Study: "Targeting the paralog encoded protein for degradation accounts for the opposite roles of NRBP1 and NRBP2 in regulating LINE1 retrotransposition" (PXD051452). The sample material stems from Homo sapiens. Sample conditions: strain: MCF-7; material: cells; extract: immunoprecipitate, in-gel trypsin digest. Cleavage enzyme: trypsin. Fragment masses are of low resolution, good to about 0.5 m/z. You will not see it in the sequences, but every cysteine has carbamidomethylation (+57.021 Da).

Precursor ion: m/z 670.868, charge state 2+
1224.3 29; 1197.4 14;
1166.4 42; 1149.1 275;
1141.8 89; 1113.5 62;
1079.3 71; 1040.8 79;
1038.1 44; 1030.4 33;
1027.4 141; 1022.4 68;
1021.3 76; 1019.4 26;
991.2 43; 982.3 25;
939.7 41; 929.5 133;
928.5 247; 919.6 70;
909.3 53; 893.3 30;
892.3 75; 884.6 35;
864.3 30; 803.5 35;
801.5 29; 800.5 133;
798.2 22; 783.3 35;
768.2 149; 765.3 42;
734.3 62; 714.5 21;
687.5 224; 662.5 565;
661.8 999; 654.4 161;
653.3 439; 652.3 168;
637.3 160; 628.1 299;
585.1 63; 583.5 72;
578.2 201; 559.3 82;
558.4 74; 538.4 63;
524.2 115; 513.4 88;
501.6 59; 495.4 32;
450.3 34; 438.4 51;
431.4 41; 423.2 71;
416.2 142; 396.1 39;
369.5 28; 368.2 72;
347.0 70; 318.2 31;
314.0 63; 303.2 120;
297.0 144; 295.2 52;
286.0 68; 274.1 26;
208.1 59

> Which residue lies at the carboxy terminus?
Residue: arginine (R).

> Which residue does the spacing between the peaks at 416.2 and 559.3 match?
Subtraction gives 143.1, which matches the residue mass of glutamate (E) with methylation (143.1).

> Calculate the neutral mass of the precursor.
1339.721 Da, calculated as (m/z − 1.00728) × 2.

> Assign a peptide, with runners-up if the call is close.
QANVQIQE[Methyl]IQR, 0.90

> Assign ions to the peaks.
y2+ = 303.2 | y3+ = 416.2 | y4+ = 559.3 | y5+ = 687.5 | y6+ = 800.5 | y7+ = 928.5 | y8+ = 1027.4 | y9+ = 1141.8 | b3+ = 314.0 | y6-NH3+ = 783.3 | b3-NH3+ = 297.0 | b4-NH3+ = 396.1 | b5-NH3+ = 524.2 | b6-NH3+ = 637.3 | b7-NH3+ = 765.3 | a5+ = 513.4 | precursor-H2O++ = 661.8 | y6+ isotope = 801.5 | y7+ isotope = 929.5

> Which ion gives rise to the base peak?
At m/z 661.8: precursor-H2O++, corresponding to the whole peptide after loss of water.